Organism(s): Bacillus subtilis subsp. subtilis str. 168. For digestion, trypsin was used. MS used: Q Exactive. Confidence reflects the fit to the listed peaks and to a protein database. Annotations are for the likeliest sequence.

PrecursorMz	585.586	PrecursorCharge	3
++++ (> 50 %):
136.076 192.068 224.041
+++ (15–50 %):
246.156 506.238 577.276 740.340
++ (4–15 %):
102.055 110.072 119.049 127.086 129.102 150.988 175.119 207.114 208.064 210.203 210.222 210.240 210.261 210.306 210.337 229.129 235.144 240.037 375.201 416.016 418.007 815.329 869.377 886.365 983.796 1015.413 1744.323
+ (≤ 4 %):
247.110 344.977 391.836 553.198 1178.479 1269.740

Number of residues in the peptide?
Its length is 15 residues.

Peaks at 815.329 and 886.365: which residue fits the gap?
Difference 71.036, in line with alanine (A) (residue mass 71.037).

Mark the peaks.
175.119: y1
246.156: y2
375.201: y3
506.238: y4
577.276: y5
740.340: y6
869.377: y7
815.329: b7
886.365: b8
1015.413: b9
1178.479: b10
229.129: y2-NH3
235.144: a2
102.055: imm(E)
110.072: imm(H)
136.076: imm(Y)

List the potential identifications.
- YVDHGQDAEYAMEAR 0.99